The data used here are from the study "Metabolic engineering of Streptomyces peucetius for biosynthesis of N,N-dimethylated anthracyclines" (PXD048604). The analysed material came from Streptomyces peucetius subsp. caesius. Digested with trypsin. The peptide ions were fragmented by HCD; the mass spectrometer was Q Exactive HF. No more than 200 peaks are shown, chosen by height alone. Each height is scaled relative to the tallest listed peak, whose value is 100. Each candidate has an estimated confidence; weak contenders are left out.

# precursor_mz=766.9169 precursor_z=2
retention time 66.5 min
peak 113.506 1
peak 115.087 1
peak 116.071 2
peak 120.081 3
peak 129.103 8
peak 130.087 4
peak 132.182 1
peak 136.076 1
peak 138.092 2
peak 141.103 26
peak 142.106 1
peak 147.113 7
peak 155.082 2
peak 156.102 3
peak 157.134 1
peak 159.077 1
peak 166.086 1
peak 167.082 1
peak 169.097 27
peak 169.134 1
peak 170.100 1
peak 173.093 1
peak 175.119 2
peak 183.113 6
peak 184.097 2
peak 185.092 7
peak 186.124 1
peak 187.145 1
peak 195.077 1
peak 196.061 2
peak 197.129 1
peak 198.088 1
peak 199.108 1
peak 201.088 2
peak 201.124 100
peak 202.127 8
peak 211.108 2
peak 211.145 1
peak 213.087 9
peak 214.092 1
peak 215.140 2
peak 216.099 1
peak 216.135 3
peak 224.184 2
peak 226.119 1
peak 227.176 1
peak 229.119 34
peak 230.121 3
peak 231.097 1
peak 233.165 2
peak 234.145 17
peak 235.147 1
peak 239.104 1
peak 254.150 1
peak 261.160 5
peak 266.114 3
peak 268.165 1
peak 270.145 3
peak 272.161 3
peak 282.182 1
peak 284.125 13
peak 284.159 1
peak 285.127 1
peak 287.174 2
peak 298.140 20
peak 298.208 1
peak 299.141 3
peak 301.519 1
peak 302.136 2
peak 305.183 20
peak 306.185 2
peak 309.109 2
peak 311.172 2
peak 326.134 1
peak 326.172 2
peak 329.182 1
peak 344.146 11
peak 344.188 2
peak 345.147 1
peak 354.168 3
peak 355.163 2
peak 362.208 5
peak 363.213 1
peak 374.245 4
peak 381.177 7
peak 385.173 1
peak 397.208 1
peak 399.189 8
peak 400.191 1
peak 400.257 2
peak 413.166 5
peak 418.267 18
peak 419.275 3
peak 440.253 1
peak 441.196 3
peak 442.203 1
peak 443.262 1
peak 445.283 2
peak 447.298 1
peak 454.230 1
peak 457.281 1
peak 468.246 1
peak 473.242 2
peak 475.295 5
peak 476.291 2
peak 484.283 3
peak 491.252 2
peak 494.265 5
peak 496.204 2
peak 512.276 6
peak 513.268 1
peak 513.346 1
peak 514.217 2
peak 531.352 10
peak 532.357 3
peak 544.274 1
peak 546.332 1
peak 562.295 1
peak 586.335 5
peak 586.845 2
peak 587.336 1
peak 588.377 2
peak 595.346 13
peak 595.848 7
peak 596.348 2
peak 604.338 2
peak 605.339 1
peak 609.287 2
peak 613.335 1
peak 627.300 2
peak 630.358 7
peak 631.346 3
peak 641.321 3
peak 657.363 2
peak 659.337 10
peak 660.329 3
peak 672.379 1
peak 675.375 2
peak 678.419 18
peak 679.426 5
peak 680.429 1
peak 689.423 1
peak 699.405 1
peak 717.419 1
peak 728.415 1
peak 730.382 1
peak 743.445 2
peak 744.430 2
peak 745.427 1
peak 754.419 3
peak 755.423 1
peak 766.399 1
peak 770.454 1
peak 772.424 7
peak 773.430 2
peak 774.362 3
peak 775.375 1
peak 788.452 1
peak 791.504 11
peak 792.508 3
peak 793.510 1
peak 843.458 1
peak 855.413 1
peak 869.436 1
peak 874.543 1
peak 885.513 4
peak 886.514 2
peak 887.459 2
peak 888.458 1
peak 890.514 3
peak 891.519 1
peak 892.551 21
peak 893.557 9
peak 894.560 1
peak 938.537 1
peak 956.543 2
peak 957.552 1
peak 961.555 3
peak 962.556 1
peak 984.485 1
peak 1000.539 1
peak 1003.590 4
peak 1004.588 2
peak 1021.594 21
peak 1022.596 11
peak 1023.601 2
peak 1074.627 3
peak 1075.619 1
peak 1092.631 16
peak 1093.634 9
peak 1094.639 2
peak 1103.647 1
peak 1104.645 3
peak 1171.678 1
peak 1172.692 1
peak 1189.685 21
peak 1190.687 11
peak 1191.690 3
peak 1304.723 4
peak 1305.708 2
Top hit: DLDPAETLFIIASK
Confidence: 99%
Other contenders: n/a
Elemental formula: C70H113N15O23; Precursor mass error: +3.8 ppm; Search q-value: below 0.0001; Precursor neutral mass: 1531.819 Da; Residues whose order the peaks leave open: D1-L2
Fragment assignments:
201.12,a2
229.12,b2
169.10,PA internal
141.10,PA-CO internal
1021.59,y9
1189.69,y11
892.55,y8
305.18,y3
298.14,PAE internal
418.27,y4
678.42,y6
234.15,y2
1092.63,y10
595.35,y11²⁺
284.13,DPA internal
1190.69,y11 isotope
344.15,b3
1022.60,y9 isotope
791.50,y7
531.35,y5
659.34,PAETLF internal
213.09,DP internal
893.56,y8 isotope
1093.63,y10 isotope
399.19,PAET internal
129.10,y1-H2O
202.13,a2 isotope
595.85,y11²⁺ isotope
185.09,DP-CO internal
147.11,y1
512.28,PAETL internal
475.30,TLFI internal
362.21,TLF internal
679.43,y6 isotope
586.34,y11-H2O²⁺
261.16,LF internal
413.17,DPAE internal
130.09,y1-NH3
374.25,LFI internal
1003.59,y9-H2O
1304.72,y12
1191.69,y11 2nd isotope
120.08,immonium F
1074.63,y10-H2O
792.51,y7 isotope
272.16,IAS internal
230.12,b2 isotope
216.14,y2-H2O
532.36,y5 isotope
441.20,b4
299.14,PAE internal isotope
201.09,AE internal
287.17,y3-H2O
1023.60,y9 2nd isotope
491.25,ETLF internal
326.17,LDP internal
215.14,TL internal
445.28,FIIA internal
233.17,LF-CO internal
596.35,y11²⁺ 2nd isotope
306.19,y3 isotope
1094.64,y10 2nd isotope
1004.59,y9-H2O isotope
400.26,y4-H2O
211.11,b2-H2O
170.10,PA internal isotope
326.13,b3-H2O
345.15,b3 isotope
1171.68,y11-H2O
874.54,y8-H2O
235.15,y2 isotope
254.15,IAS-H2O internal
400.19,PAET internal isotope
397.21,LDPA internal
894.56,y8 2nd isotope
173.09,AE-CO internal
142.11,PA-CO internal isotope
285.13,DPA internal isotope
227.18,II internal
159.08,AS internal
363.21,TLF internal isotope
197.13,TL-H2O internal
187.15,TL-CO internal
214.09,DP internal isotope
442.20,b4 isotope
855.41,b8
793.51,y7 2nd isotope
1172.69,y11-H2O isotope
680.43,y6 2nd isotope
Apparently also in the isolation window: ETAAVC(cam)APLAVGSLAFLPGLSTR, 3+, precursor 767.75. Ions: y1 175.12, b2 231.10, b3 302.14, y6 630.36, y7 743.45, y8 890.51, b10 984.49